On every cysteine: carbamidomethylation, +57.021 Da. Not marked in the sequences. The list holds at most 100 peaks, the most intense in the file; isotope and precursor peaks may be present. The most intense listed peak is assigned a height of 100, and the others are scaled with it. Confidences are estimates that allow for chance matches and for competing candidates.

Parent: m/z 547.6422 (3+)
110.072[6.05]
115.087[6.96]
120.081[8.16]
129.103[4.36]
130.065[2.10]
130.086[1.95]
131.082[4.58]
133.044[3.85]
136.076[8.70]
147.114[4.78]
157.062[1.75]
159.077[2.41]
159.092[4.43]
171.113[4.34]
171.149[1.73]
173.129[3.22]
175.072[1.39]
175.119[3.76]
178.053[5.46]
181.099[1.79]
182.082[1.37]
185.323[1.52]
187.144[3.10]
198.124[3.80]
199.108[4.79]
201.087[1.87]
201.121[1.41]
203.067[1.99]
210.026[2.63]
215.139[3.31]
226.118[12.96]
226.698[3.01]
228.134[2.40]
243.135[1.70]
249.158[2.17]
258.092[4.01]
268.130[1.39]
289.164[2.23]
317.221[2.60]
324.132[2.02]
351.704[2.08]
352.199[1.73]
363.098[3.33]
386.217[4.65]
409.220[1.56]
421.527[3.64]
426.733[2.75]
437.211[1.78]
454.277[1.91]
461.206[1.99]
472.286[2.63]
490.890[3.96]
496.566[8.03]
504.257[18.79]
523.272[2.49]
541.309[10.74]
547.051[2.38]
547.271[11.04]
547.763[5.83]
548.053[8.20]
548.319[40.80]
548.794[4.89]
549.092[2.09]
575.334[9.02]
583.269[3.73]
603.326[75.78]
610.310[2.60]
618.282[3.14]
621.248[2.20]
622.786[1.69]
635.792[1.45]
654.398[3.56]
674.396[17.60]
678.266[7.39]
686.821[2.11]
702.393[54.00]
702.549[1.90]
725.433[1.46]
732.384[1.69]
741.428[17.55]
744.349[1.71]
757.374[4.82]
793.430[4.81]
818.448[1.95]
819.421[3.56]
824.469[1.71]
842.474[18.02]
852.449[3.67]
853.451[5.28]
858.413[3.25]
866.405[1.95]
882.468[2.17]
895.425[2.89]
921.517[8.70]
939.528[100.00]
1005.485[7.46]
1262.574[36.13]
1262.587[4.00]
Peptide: RPSYVVPTSLSHGIK - 99%
PTMs: none | Elemental formula: C74H121N21O21 | Calculated mass: 1639.9046 Da | Intensity explained: 53% | Bonds covered: 10 of 14 | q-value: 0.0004 | Stretches of unproven order: R1-Y4, G13-I14
What each peak is:
- imm. H, 110.072
- y1-H2O, 129.103
- y1-NH3, 130.086
- imm. Y, 136.076
- y1, 147.114
- int GI, 171.113
- int PT-H2O, 181.099
- int PT, 199.108
- y3, 317.221
- b6 2+, 351.704
- y4, 454.277
- b4, 504.257
- y5, 541.309
- a5, 575.334
- b5, 603.326
- y6, 654.398
- a6, 674.396
- b6, 702.393
- y7, 741.428
- y8-H2O, 824.469
- y8, 842.474
- y9-H2O, 921.517
- y9, 939.528

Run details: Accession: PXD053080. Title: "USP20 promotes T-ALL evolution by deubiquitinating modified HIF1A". The sample was obtained from Homo sapiens. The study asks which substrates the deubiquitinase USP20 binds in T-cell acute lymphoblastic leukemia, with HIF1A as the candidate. Experimental condition: material: cell lysate immunoprecipitate; genotype: USP20-Flag overexpression; treatment: anti-Flag (USP20-Flag) pull-down. The digestion used trypsin. The data come from Orbitrap Exploris 480. Multiply charged fragments may be listed at their singly charged m/z, since the data were charge-deconvoluted.